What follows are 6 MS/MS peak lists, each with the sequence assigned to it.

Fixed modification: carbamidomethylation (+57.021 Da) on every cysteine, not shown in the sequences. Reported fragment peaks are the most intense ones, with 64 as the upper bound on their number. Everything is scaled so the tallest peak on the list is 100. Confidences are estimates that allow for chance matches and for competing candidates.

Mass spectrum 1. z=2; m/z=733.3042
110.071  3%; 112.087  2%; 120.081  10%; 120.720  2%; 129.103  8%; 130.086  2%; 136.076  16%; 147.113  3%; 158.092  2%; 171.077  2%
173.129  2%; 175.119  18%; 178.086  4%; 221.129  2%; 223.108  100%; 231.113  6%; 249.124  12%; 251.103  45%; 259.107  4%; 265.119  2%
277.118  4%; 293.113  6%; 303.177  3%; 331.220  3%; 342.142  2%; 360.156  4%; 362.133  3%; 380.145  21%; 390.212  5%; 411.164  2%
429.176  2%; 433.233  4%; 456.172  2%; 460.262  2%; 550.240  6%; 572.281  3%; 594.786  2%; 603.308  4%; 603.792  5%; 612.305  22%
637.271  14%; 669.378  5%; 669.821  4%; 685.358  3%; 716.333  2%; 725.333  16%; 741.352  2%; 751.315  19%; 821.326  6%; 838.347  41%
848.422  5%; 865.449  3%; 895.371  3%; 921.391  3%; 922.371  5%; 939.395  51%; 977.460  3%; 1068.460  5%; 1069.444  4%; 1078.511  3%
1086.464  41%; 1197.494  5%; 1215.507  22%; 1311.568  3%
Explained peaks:
- y1, 175.119
- y2, 303.177
- y3, 390.212
- y4, 550.240
- y5, 637.271
- y6, 751.315
- y7, 838.347
- y8, 939.395
- y9, 1086.464
- y10, 1215.507
- b2, 251.103
- b3, 380.145
- y1-NH3, 158.092
- y7-NH3, 821.326
- y7-NH3^2+, 411.164
- y8-H2O, 921.391
- y8-NH3, 922.371
- y9-H2O, 1068.460
- y9-NH3, 1069.444
- y10-H2O, 1197.494
- b3-H2O, 362.133
- a2, 223.108
- int. FT-CO, 221.129
- int. FT-H2O, 231.113
- int. FT, 249.124
- int. EF-H2O, 259.107
- int. YE-CO, 265.119
- int. EF, 277.118
- int. YE, 293.113
- imm R-NH3, 112.087
- imm F, 120.081
- imm Y, 136.076
Suggested sequence: SYEFTSNSCSQR
Conf.: almost certain, 99%
Formula: C59H88N18O24S

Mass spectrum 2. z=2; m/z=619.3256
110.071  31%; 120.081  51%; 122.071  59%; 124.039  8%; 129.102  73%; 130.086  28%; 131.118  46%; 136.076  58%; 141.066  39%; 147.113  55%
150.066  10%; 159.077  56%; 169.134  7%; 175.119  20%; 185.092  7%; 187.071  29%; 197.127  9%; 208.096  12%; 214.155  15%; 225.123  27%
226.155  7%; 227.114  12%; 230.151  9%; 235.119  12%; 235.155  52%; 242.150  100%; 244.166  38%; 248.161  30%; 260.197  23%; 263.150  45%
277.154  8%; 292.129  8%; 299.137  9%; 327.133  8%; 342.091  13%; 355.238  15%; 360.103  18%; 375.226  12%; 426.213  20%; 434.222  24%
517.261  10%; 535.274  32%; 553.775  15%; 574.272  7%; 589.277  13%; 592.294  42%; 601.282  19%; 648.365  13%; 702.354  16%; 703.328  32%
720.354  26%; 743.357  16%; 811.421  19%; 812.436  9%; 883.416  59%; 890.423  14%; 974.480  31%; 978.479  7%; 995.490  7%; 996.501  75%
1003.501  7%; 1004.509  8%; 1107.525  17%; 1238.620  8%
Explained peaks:
- y1, 147.113
- y2, 248.161
- y4, 434.222
- y5, 535.274
- y6, 592.294
- y7, 720.354
- y8, 883.416
- y9, 996.501
- b2, 242.150
- b3, 355.238
- y1-H2O, 129.102
- y1-NH3, 130.086
- y2-H2O, 230.151
- y5-H2O, 517.261
- y7-NH3, 703.328
- y10-NH3, 1107.525
- y10-H2O^2+, 553.775
- b2-NH3, 225.123
- a2, 214.155
- int. GT-H2O, 141.066
- int. GT, 159.077
- int. DA, 187.071
- int. LY, 277.154
- int. YQ, 292.129
- imm Y, 136.076
Suggested sequence: IQLYQGTDATK
Conf.: almost certain, 99%
Formula: C54H88N14O19

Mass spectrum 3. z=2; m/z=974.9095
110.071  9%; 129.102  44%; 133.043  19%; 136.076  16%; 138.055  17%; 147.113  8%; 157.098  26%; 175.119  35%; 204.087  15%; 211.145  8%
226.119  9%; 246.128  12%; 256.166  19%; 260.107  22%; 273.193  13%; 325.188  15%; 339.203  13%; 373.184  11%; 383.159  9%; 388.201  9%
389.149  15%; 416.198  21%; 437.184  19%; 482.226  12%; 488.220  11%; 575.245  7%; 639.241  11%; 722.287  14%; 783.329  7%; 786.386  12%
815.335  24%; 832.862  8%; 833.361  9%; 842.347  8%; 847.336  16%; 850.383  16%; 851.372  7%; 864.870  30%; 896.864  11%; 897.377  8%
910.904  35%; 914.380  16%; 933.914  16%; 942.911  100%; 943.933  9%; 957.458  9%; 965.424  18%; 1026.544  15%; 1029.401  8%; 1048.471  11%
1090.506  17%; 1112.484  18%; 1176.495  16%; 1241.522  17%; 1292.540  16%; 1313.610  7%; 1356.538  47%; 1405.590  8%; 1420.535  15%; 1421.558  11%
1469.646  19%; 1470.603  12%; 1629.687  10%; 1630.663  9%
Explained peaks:
- y1, 175.119
- y3, 437.184
- y5, 639.241
- y7, 914.380
- y8, 1029.401
- y11, 1420.535
- y13^2+, 847.336
- y14^2+, 896.864
- b2, 157.098
- b3, 256.166
- b4, 416.198
- y3-CH4SO, 373.184
- y5-CH4SO, 575.245
- y10-CH4SO, 1241.522
- y11-CH4SO, 1356.538
- y13-CH4SO^2+, 815.335
- y14-CH4SO^2+, 864.870
- a2, 129.102
- a4, 388.201
- precursor-CH4SO^2+, 942.911
- int. CID, 389.149
- int. VCID, 488.220
- imm C(cam), 133.043
Suggested sequence: GVVCIDEFDKM(ox)SDM(ox)DR
Conf.: almost certain, 99%
Formula: C78H125N21O31S3

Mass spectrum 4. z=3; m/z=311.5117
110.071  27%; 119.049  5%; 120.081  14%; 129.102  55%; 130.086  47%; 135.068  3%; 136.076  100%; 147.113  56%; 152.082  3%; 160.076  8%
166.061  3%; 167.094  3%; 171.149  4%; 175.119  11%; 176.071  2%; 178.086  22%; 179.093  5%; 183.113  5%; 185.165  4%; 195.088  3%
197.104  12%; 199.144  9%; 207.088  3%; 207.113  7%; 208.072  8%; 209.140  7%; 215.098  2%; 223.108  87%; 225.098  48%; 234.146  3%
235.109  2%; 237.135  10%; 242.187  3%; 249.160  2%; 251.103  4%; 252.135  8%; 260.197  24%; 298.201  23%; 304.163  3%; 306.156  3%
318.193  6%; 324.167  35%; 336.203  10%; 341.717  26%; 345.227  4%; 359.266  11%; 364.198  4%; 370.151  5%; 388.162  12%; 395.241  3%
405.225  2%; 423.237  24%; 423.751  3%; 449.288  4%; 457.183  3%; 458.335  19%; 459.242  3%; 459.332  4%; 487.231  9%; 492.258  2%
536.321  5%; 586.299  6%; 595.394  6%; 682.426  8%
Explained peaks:
- y1, 147.113
- y2, 260.197
- y3, 359.266
- y4, 458.335
- y5, 595.394
- y5^2+, 298.201
- y6, 682.426
- y6^2+, 341.717
- b2, 251.103
- y1-H2O, 129.102
- y1-NH3, 130.086
- y2-H2O, 242.187
- b4-H2O, 457.183
- a2, 223.108
- int. VV-CO, 171.149
- int. SH-CO, 197.104
- int. VV, 199.144
- int. SH-H2O, 207.088
- int. HV-CO, 209.140
- int. SH, 225.098
- int. HV, 237.135
- int. SHV-H2O, 306.156
- int. SHV, 324.167
- int. HVV, 336.203
- int. YSH-H2O, 370.151
- int. YSH, 388.162
- int. SHVV, 423.237
- int. HVVL, 449.288
- int. YSHV, 487.231
- imm H, 110.071
- imm Y, 136.076
Suggested sequence: SYSHVVLK
Conf.: almost certain, 99%
Formula: C43H69N11O12

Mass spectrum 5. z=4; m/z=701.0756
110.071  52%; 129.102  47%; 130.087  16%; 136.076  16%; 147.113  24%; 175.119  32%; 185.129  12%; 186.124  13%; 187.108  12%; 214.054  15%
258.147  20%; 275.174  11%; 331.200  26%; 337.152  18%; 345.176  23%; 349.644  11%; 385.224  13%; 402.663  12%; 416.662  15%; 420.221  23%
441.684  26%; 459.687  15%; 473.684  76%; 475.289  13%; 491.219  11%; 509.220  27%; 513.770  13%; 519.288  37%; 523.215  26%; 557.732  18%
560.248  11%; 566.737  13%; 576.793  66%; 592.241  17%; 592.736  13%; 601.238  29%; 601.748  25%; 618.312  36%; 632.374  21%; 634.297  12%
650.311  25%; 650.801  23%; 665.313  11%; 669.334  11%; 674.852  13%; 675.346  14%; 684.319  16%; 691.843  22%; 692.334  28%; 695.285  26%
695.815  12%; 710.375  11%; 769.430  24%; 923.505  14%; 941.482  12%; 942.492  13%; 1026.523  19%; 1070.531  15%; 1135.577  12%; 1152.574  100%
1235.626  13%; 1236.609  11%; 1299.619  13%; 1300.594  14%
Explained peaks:
- y1, 175.119
- y4, 420.221
- y5, 519.288
- y6, 632.374
- y7, 769.430
- y7^2+, 385.224
- y9, 941.482
- y11, 1152.574
- y11^2+, 576.793
- y12, 1299.619
- y12^2+, 650.311
- b7^2+, 416.662
- b8^2+, 473.684
- b9^2+, 523.215
- b10^2+, 566.737
- y12-CH4SO^2+, 618.312
- b10-H2O^2+, 557.732
- b11-H2O^2+, 601.238
- int. AI, 185.129
- int. VS, 187.108
- int. SVA, 258.147
- int. SSVA, 345.176
- int. PNGDHI, 634.297
- imm H, 110.071
- y9 isotope, 942.492
Suggested sequence: TM(ox)HGHDHNVSSVAIM(ox)PNGDHIVSASR
Conf.: highly likely, 90%
Formula: C114H181N39O40S2

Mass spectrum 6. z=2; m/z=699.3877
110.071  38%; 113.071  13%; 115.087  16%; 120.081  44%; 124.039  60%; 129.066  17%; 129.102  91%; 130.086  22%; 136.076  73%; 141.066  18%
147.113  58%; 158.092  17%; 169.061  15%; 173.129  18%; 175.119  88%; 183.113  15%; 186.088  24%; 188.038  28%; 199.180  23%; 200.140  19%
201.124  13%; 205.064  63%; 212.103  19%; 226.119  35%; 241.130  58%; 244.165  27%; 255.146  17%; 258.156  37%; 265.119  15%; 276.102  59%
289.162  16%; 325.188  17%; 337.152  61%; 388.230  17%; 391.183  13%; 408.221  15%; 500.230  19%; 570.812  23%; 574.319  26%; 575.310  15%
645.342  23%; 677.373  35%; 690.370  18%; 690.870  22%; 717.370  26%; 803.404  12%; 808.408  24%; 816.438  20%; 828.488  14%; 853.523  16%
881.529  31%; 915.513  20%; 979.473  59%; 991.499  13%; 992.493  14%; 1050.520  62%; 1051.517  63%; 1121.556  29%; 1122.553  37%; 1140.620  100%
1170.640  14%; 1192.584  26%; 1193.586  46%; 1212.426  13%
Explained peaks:
- y1, 175.119
- y6, 717.370
- y7, 816.438
- y8, 915.513
- y10, 1140.620
- y10^2+, 570.812
- b2, 258.156
- b8, 881.529
- y1-NH3, 158.092
- y4-NH3, 500.230
- b2-NH3, 241.130
- a8, 853.523
- precursor-NH3^2+, 690.870
- int. PQV, 325.188
Suggested sequence: TRPQVVSLPNMR
Conf.: almost certain, 99%
Formula: C59H104N20O17S

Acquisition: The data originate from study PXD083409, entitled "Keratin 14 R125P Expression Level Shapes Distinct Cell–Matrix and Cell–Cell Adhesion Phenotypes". Source organism: Homo sapiens. Sample conditions: material: integrin adhesion complexes from keratinocytes; time: 72 h culture; extract: DTBP-crosslinked integrin adhesion complex isolation, in-gel trypsin digestion. Peptides were generated by digestion with trypsin. The instrument was Q Exactive HF.